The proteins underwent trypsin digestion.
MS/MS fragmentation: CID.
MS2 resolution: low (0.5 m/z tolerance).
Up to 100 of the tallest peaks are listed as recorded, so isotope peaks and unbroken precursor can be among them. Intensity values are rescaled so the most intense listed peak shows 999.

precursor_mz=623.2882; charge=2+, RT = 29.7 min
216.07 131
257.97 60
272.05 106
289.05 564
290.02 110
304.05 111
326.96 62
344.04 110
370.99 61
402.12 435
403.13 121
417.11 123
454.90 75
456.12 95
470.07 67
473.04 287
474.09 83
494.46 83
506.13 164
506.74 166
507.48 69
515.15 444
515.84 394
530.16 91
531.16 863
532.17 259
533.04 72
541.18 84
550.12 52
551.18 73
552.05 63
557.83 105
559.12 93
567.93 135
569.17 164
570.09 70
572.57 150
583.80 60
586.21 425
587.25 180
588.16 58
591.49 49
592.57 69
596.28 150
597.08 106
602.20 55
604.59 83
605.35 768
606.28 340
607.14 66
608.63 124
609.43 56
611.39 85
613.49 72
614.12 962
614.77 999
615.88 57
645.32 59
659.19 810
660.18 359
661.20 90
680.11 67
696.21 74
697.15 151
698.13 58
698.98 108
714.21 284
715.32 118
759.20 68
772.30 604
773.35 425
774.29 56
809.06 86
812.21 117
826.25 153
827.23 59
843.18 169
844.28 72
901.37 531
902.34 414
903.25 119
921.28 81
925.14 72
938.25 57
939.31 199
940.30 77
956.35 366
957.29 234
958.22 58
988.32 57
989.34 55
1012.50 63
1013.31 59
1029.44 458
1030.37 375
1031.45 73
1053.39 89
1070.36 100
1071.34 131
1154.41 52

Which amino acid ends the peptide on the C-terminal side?
R (arginine).

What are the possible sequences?
SSGQPEEELNR
Confidence: 98%

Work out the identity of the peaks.
614.12 prec-H2O++
531.16 y4
289.05 y2
402.12 y3
586.21 b6
660.18 y5
532.17 y4 M+1
939.31 b9-H2O
587.25 b6 M+1
569.17 b6-NH3
826.25 b8-H2O
697.15 b7-H2O
1071.34 b10 or y9
403.13 y3 M+1
272.05 y2-NH3
661.20 y5 M+1
1053.39 b10-H2O or y9-H2O
570.09 b6-NH3 M+1

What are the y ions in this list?
y2, y3, y4 and y5.

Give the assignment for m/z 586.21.
The signal at m/z 586.21 corresponds to b6, namely the first 6 residues (SSGQPE), charge 1+.

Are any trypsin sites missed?
The peptide contains none.